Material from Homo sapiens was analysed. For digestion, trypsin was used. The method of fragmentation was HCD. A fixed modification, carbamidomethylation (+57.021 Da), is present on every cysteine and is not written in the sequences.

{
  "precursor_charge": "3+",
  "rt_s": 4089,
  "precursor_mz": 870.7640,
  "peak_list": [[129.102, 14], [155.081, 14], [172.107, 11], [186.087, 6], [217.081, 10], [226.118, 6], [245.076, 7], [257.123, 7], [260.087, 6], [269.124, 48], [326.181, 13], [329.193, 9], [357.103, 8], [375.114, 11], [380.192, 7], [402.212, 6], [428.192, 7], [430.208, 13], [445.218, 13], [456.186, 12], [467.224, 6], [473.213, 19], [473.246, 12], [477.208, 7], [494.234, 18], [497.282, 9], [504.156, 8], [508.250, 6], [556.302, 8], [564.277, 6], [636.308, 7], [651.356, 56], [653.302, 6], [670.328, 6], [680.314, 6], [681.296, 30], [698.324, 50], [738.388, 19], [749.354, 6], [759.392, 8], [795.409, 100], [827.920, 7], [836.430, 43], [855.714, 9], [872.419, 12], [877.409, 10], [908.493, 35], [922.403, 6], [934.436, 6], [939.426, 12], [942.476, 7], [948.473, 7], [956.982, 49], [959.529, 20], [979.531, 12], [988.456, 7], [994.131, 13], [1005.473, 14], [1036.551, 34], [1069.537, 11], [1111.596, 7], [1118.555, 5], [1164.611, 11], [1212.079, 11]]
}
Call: GFPGNPGAPGSPGPAGQQGAIGSPGPAGPR (highly likely)
Molecular formula: C113H172N36O36; Calculated mass: 2609.2735 Da; Error: -1.3 ppm; Share of listed intensity explained: 71%; Cleavages seen: 13 of 29; Protein's organism: Homo sapiens; Observed mass: 2609.270 Da; Order taken from the database: G1-N5, P6-A8, P9-S11, P12-G13, P14-Q17, P24-G25, P26-A27, G28-R30
Ions assigned:
| m/z | ion |
|---|---|
| 155.081 | int PG |
| 186.087 | int GQ |
| 226.118 | int PGA |
| 257.123 | int QQ |
| 269.124 | int PGN |
| 326.181 | y7++ |
| 329.193 | y3+ |
| 380.192 | int PGAPG |
| 445.218 | a5+ |
| 456.186 | b5-NH3+ |
| 467.224 | int PGAPGS |
| 473.213 | b5+ |
| 494.234 | int PGNPGA |
| 497.282 | y5+ |
| 508.250 | int PGPAGQ |
| 651.356 | y7+ |
| 670.328 | a8+ |
| 680.314 | b8-H2O+ |
| 681.296 | b8-NH3+ |
| 698.324 | b8+ |
| 738.388 | y8+ |
| 759.392 | y17++ |
| 795.409 | y9+ |
| 827.920 | y19-NH3++ |
| 836.430 | y19++ |
| 908.493 | y10+ |
| 922.403 | b11-NH3+ |
| 939.426 | b11+ |
| 948.473 | y22-NH3++ |
| 956.982 | y22++ |
| 979.531 | y11+ |
| 1036.551 | y12+ |
| 1069.537 | y25++ |
| 1164.611 | y13+ |